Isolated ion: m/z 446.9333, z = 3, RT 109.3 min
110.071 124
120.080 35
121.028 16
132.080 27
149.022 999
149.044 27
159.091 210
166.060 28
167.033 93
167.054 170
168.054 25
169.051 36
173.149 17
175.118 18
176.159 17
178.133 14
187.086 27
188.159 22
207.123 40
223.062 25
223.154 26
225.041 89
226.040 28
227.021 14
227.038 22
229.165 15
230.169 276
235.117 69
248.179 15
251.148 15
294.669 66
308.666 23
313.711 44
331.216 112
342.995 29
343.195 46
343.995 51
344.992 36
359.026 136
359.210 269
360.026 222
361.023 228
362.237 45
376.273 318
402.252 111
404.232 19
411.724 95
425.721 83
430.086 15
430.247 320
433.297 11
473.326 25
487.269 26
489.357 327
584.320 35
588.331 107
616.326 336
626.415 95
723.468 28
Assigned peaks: 376.27 y1 +K(tmt) | 489.36 y2 +I | 626.42 y3 +H | 313.71 y3^2 | 723.47 y4 +P | 362.24 y4^2 | 359.21 b1 +(tmt)-E | 430.25 b2 +A | 616.33 b3 +W | 425.72 b5^2 +PH | 331.22 a1 | 402.25 a2 | 588.33 a3 | 207.12 internal-PH-CO | 223.15 internal-HI-CO | 235.12 internal-PH | 251.15 internal-HI | 110.07 imm(H) | 159.09 imm(W) | 230.17 intact tag
Peptide: (tmt)-EAWPHIK(tmt) (prob. 99%)
Modified residues: a TMT 6/10/11-plex tag on the N-terminus and a TMT 6/10/11-plex tag on K7 | Molecular formula: C58[13C]8H101N13[15N]2O14 | Calculated mass: 1337.7862 Da | Mass error: -6.0 ppm | Explained intensity: 51% | Bond coverage: 6 of 6 | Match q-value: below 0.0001 | Neutral mass: 1337.778 Da | Order not shown by the fragments: none

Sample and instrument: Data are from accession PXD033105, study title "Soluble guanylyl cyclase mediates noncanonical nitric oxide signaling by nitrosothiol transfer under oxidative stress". The study's record names Mus musculus and Rattus norvegicus. Enzyme used for proteolysis: trypsin. MS instrument: Q Exactive HF.